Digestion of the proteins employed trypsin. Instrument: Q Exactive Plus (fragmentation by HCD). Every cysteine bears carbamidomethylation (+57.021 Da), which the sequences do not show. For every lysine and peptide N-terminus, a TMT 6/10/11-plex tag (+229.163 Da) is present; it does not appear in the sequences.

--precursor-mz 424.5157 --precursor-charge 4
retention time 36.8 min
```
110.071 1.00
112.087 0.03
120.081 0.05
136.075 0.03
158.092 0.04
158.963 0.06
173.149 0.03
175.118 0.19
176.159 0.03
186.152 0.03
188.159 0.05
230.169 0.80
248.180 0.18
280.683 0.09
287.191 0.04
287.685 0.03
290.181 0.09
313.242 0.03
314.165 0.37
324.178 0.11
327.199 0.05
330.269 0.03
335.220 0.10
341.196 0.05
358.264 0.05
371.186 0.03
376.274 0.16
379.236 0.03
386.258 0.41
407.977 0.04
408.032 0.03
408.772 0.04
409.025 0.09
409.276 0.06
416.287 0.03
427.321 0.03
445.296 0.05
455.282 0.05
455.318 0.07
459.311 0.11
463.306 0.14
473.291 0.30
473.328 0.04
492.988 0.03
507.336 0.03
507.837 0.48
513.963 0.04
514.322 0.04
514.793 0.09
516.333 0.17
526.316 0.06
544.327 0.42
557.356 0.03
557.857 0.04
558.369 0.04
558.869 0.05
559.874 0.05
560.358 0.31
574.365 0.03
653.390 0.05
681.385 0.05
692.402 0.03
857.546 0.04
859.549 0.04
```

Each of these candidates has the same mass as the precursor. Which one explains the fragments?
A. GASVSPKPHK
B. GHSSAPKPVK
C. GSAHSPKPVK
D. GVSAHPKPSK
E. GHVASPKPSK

Final answer: D, GVSAHPKPSK.

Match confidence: 99%
Fragment assignments: 110.071 = imm H; 230.169 = whole tag; 280.683 = y3++; 287.191 = b1; 341.196 = b5++; 358.264 = a2; 376.274 = y1; 379.236 = b7+++; 386.258 = b2; 427.321 = internal PK-CO; 445.296 = a3; 455.282 = b3-H2O; 455.318 = internal PK; 459.311 = y4++; 463.306 = y2; 473.291 = b3; 507.837 = y5++; 516.333 = a4; 526.316 = b4-H2O; 544.327 = b4; 560.358 = y3; 653.390 = a5; 681.385 = b5